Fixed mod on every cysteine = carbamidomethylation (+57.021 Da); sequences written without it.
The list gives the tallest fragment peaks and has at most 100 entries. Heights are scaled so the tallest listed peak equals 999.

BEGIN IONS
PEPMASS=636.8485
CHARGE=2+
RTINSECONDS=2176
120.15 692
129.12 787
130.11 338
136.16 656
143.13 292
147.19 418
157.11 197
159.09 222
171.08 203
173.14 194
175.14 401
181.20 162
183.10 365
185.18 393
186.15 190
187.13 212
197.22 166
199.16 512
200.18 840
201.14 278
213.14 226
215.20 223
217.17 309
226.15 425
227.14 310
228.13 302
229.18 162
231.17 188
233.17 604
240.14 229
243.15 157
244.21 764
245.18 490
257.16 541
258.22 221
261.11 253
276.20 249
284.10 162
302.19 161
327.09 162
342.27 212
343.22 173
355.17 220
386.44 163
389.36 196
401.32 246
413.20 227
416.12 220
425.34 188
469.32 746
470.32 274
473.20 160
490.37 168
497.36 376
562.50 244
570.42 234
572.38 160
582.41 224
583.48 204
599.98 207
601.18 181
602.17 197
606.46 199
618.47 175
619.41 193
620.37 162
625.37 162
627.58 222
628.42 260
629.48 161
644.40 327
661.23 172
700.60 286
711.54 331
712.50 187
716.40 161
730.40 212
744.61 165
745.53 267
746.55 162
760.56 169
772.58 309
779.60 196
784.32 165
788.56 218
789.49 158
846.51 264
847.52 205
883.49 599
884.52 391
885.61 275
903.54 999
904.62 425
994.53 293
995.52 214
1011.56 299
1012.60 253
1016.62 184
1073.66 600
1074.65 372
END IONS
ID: AQGIGTTGADLIR
Match confidence: 0.99
Runners-up: nothing close
Molecular formula: C53H93N17O19
Backbone bonds with an ion: 8 of 12
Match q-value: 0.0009
Species: Exaiptasia diaphana
Fragment assignments: y1 +R = 175.14; y3 +LI = 401.32; y6 +GAD = 644.40; y7 +T = 745.53; y8 +T = 846.51; y9 +G = 903.54; y10 +I = 1016.62; y11 +G = 1073.66; b2 +AQ = 200.18; b3 +G = 257.16; y1-H2O = 157.11; b2-NH3 = 183.10; b3-NH3 = 240.14; a4 = 342.27; y7 isotope = 746.55; y9 isotope = 904.62; y11 isotope = 1074.65

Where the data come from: The sample was obtained from Exaiptasia diaphana. Experimental condition: material: host tissue fraction (symbionts removed). Protease for the digest: trypsin. Fragmentation by HCD; spectra measured on Orbitrap Fusion Lumos. Fragments were measured at unit resolution, so match them within 0.5 m/z.